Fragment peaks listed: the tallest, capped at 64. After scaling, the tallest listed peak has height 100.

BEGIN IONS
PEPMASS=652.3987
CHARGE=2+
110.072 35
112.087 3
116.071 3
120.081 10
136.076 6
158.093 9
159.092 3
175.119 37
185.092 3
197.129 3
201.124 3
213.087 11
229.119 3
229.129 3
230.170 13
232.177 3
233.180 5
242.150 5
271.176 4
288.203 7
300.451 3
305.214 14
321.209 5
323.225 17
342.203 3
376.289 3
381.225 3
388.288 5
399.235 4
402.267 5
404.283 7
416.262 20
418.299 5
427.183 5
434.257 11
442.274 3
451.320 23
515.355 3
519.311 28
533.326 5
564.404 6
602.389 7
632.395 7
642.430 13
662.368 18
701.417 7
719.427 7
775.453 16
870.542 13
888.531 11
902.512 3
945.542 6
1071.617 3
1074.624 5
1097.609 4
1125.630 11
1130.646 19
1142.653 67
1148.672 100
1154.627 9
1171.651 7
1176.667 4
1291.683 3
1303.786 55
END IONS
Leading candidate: [+304.2071]-EVELLQLR
How sure: 0.99
Monoisotopic mass: 1302.7832 Da; Precursor error: -0.3 ppm; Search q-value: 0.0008; Source protein: 5-azacytidine-induced protein 2 (AZI2, Q9H6S1); Residues: 132-139; Species: Homo sapiens; Residues whose order the peaks leave open: none
Peak labels: 175.119 is y1, 288.203 is y2, 416.262 is y3, 642.430 is y5, 870.542 is y7, 434.257 is b1, 533.326 is b2, 662.368 is b3, 775.453 is b4, 888.531 is b5, 158.093 is y1-NH3, 271.176 is y2-NH3, 399.235 is y3-NH3, 1303.786 is parent, 342.203 is int(VEL), 112.087 is imm R-NH3, 305.214 is cleaved tag

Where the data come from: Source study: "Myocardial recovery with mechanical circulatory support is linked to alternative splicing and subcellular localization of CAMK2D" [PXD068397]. Origin (species): Homo sapiens. Digestion: trypsin. Which instrument? Q Exactive HF-X. Fragment peaks have been charge-reduced to 1+ wherever their charge could be determined.